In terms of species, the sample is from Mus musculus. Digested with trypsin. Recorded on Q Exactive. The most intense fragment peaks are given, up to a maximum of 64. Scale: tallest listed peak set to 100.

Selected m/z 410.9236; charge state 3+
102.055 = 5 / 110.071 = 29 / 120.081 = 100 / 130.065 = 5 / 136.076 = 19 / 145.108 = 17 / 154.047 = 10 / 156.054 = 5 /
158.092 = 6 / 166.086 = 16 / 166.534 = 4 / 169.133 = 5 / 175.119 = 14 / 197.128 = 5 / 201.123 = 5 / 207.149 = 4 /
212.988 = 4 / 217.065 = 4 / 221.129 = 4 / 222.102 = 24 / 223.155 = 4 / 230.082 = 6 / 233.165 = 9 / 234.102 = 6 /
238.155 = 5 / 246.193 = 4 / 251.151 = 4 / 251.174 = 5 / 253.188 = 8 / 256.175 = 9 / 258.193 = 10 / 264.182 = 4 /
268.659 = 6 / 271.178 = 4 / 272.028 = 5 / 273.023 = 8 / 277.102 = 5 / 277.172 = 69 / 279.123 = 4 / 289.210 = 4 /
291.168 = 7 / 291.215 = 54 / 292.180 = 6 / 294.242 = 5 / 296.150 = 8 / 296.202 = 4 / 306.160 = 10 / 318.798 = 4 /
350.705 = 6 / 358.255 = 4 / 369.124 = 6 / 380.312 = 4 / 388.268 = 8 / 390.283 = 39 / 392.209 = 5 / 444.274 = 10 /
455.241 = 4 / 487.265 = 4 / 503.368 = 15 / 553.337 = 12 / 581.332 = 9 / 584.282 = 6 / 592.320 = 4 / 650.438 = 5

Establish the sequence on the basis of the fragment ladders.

With m/z 410.9236 and charge 3+, the precursor has a neutral mass of 1229.749 Da.

y ladder (C-terminus first), start = water + proton (19.018):
y1 291.215: +272.197 = K(+144.10)
y2 390.283: +99.068 = V
y3 503.368: +113.085 = L/I
y4 650.438: +147.070 = F
Last y ion to MH+: 580.32 = an unresolved gap

With a proton (1.007) as the starting point, the b ladder from the N-terminus reads:
b1 258.193: +257.186 = L/I with the terminal +144.10
b2 444.274: +186.081 = W
b3 581.332: +137.058 = H

The matched peptide reads (+144.10)-LWHFLVK(+144.10) and has a calculated mass of 1229.753 Da. The mass differences alone cannot distinguish L from I.

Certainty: near certain
Marked peaks:
y1 +K(+144.10): 291.215
y2 +V: 390.283
y3 +L: 503.368
y4 +F: 650.438
b1 +(+144.10)-L: 258.193
b2 +W: 444.274
b3 +H: 581.332
b3++: 291.168
a3: 553.337
immonium H: 110.071
immonium F: 120.081
cleaved tag: 145.108